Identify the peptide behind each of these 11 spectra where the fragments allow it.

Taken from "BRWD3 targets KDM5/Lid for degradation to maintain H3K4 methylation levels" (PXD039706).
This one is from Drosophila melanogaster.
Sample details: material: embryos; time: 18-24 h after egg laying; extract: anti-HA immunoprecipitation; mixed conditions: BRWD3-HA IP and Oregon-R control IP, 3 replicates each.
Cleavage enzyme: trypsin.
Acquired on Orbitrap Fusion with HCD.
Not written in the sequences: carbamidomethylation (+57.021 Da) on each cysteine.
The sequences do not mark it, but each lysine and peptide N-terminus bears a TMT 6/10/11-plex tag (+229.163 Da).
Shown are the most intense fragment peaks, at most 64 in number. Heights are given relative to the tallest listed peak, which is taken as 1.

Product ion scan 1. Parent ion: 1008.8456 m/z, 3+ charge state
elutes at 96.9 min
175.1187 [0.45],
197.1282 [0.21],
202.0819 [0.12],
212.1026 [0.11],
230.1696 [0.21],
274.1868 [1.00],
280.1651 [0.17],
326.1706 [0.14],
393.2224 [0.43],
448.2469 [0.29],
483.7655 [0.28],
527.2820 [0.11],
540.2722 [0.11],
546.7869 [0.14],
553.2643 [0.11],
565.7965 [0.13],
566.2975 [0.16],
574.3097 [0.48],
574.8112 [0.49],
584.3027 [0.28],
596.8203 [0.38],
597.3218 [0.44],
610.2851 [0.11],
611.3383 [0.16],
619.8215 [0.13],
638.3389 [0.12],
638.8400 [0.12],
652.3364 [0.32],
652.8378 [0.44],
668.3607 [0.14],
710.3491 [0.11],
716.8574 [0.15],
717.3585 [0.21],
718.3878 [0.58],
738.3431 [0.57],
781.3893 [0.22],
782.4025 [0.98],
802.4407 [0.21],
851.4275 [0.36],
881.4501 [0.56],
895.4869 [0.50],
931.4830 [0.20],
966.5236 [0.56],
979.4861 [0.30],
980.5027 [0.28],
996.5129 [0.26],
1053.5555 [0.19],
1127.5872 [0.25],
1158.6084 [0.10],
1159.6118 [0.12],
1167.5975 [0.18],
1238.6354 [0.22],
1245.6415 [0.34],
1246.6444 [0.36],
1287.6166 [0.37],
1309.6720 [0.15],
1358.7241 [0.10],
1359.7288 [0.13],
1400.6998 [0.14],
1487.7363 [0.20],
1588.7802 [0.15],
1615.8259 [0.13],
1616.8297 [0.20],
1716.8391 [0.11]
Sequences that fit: no confident match
Observed mass: 3023.515 Da

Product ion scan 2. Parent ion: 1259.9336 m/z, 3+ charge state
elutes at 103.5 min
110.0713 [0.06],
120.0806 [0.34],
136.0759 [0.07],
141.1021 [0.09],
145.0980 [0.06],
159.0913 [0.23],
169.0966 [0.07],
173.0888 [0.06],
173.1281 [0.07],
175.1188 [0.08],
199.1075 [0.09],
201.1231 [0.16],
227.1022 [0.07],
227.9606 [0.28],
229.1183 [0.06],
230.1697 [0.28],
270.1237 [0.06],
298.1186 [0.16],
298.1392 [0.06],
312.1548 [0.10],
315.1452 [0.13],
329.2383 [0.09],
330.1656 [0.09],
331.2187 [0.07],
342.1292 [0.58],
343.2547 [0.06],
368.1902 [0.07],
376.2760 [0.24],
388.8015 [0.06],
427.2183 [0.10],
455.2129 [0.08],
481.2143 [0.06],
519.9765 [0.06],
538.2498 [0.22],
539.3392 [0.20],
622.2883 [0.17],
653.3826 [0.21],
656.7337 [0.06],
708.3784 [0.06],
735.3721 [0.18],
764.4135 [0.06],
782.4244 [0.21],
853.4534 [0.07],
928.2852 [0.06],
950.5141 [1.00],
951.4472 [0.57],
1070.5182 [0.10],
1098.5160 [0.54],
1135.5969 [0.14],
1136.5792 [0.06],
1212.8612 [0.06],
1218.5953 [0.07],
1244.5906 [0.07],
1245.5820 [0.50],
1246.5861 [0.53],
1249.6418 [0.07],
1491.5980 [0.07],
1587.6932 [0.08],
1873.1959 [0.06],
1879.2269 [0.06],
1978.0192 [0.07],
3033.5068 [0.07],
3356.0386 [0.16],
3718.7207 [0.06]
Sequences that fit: not identified
Observed mass: 3776.779 Da

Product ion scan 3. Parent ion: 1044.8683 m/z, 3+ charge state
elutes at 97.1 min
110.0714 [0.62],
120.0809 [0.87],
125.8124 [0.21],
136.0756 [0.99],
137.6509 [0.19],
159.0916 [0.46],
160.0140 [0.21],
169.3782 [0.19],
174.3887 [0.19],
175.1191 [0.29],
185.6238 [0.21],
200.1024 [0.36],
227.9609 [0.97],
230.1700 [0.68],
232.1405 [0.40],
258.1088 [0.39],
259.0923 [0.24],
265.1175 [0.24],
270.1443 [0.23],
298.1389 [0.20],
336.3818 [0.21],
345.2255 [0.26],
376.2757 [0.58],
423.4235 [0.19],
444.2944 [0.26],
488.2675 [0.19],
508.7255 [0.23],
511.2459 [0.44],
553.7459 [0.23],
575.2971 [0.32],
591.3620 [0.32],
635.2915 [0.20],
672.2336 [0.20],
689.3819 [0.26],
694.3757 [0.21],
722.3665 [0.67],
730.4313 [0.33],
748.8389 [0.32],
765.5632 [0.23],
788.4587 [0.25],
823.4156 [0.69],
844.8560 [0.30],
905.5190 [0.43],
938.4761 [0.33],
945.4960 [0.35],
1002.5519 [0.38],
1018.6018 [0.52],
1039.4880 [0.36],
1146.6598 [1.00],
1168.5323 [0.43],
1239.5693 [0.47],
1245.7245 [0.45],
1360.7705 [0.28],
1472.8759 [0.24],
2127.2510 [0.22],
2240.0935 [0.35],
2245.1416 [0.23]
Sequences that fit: no confident match
Observed mass: 3131.583 Da

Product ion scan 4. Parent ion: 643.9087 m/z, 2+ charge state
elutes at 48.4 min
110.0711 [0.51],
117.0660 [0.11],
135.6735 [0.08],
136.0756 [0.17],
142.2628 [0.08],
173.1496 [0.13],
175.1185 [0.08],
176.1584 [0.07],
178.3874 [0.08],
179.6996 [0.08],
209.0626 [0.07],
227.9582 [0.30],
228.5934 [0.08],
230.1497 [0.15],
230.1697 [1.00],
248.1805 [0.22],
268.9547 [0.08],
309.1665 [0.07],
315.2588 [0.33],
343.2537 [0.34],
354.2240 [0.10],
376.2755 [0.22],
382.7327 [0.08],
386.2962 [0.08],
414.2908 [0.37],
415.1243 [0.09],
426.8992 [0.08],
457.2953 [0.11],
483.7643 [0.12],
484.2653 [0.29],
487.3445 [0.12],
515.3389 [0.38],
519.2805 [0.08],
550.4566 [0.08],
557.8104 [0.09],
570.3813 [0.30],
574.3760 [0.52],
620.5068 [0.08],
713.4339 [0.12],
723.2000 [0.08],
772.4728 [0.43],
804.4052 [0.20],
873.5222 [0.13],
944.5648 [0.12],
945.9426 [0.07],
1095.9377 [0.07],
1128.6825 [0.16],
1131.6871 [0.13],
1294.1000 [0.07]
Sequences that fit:
1. LATPTPTK - 70%
Observed mass: 1285.803 Da
Annotated peaks: 230.17 = whole tag; 315.26 = a1; 343.25 = b1; 376.28 = y1; 386.30 = a2; 414.29 = b2; 487.34 = a3; 515.34 = b3; 574.38 = y3; 713.43 = b5; 772.47 = y5; 873.52 = y6; 944.56 = y7

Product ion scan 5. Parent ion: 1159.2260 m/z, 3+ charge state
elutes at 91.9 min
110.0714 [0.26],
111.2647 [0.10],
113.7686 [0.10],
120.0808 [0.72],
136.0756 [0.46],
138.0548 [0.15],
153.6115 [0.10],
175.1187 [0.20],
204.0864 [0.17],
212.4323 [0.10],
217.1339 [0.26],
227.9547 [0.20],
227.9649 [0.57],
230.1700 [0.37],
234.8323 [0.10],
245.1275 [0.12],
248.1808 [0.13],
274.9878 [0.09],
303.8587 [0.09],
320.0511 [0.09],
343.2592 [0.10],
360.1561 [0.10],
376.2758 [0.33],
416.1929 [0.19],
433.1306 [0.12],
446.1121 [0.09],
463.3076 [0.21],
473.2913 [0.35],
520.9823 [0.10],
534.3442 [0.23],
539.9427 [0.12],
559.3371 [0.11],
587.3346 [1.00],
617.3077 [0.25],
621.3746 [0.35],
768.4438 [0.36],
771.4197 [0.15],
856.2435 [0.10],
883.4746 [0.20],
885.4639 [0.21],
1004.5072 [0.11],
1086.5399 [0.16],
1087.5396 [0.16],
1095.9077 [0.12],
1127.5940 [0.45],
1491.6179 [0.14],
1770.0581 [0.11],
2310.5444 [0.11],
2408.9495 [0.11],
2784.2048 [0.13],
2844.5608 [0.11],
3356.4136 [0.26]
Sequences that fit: no reliable match
Observed mass: 3474.656 Da

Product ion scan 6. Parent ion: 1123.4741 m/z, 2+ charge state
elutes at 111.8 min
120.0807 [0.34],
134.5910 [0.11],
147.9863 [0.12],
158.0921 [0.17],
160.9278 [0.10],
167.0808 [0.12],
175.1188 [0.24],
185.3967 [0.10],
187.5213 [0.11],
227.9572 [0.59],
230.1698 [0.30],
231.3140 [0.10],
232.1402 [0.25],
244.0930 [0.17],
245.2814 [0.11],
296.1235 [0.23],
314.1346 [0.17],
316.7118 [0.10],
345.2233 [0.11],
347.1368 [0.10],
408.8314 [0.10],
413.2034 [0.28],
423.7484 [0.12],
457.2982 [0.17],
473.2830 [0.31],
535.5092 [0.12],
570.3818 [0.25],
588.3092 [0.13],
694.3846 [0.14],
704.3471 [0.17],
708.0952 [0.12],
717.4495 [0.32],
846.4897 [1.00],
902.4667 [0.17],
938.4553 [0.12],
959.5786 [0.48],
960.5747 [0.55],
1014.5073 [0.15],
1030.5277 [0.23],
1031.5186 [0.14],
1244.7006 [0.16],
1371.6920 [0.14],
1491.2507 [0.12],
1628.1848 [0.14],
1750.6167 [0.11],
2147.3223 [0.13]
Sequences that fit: unassigned
Observed mass: 2244.934 Da

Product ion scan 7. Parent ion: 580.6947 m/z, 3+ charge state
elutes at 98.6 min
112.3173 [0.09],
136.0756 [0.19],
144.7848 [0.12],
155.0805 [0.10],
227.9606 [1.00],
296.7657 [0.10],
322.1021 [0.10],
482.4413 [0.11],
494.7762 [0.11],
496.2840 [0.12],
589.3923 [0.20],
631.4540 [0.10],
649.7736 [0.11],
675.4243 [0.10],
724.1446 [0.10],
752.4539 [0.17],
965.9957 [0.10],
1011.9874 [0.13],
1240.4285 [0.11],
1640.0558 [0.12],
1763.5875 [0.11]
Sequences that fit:
1. LVFYVTLADIK - 75%
Observed mass: 1739.062 Da
Annotated peaks: 136.08 = imm(Y); 589.39 = b3; 675.42 = y4; 752.45 = b4

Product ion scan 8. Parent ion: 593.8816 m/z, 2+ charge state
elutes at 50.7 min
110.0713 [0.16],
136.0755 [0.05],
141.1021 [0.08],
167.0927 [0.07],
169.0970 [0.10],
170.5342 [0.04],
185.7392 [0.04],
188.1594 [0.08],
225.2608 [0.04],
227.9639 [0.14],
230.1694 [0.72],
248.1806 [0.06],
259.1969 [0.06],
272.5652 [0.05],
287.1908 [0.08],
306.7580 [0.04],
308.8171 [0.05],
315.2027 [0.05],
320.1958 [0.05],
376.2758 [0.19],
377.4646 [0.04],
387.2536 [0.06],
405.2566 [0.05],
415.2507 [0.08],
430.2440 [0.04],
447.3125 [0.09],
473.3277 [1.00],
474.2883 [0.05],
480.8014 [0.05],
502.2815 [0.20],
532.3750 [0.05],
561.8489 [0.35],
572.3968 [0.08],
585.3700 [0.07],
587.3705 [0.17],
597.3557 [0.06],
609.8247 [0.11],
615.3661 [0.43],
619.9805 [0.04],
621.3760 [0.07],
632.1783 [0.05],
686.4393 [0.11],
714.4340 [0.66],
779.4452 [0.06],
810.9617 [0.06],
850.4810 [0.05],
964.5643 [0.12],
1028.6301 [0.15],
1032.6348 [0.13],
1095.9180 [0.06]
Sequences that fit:
1. GQSLVPK - 90%
Molecular formula: C48[13C]8H97N11[15N]2O14
Observed mass: 1185.749 Da
Annotated peaks: 230.17 = whole tag; 259.20 = a1; 287.19 = b1; 376.28 = y1; 387.25 = a2; 415.25 = b2; 473.33 = y2; 474.29 = a3; 502.28 = b3; 572.40 = y3; 585.37 = precursor-NH3^2; 587.37 = a4; 597.36 = b4-H2O; 615.37 = b4; 686.44 = a5; 714.43 = b5

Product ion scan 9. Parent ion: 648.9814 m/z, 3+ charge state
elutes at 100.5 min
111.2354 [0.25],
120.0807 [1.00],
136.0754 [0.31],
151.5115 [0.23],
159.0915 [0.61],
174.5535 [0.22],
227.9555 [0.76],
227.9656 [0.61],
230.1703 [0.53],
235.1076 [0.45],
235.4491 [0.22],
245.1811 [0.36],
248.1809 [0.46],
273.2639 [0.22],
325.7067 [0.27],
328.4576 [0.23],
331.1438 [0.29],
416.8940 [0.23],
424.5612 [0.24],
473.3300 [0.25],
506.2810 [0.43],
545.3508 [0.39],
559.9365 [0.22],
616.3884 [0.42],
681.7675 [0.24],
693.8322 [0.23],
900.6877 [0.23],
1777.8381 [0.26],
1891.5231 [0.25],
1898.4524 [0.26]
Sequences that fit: no reliable match
Observed mass: 1943.922 Da

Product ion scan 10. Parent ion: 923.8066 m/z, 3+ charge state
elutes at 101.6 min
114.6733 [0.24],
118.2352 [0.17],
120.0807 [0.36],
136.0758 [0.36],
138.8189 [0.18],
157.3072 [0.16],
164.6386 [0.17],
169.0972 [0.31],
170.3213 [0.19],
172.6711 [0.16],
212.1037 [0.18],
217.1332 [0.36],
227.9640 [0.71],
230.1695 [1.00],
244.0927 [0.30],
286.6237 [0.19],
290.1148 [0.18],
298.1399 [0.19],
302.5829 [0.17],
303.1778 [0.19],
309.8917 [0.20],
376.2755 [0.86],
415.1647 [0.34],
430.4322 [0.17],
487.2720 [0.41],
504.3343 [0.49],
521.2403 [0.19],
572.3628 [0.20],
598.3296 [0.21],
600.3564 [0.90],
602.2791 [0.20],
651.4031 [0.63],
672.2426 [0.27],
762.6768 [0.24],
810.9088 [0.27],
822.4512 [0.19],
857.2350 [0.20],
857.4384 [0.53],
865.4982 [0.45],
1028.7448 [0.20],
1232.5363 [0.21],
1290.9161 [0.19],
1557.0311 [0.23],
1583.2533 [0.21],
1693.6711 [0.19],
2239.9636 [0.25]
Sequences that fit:
1. EQIPCPAMDFPFELDVFQK - 90%
Molecular formula: C122[13C]8H195N25[15N]2O35S2
Observed mass: 2768.398 Da
Annotated peaks: 120.08 = imm(F); 230.17 = whole tag; 376.28 = y1; 415.16 = internal-PAMD; 487.27 = b2; 504.33 = y2; 521.24 = internal-FPFE; 572.36 = a3; 600.36 = b3; 602.28 = internal-PFELD; 651.40 = y3; 857.44 = b5; 865.50 = y5

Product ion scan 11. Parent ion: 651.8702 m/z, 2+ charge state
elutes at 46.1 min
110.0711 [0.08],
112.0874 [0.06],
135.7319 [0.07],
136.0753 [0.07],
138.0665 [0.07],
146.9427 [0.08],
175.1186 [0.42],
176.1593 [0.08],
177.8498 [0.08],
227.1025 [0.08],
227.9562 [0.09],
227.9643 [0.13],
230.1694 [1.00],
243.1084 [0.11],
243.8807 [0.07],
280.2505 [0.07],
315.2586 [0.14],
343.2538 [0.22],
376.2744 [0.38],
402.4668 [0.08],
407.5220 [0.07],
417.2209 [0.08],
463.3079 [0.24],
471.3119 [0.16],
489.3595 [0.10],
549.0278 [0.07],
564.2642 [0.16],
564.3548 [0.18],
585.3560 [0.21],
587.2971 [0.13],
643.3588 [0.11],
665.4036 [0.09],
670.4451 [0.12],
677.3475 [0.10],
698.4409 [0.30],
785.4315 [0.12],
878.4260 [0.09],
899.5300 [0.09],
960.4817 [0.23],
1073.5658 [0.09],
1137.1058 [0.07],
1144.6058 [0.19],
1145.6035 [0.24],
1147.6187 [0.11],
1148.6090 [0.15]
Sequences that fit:
1. LQNLTSNQR - 70%
Observed mass: 1301.726 Da
Annotated peaks: 112.09 = imm(R-NH3); 175.12 = y1; 230.17 = whole tag; 315.26 = a1; 343.25 = b1; 417.22 = y3; 471.31 = b2; 585.36 = b3; 643.36 = precursor-NH3^2; 670.45 = a4; 698.44 = b4; 960.48 = y8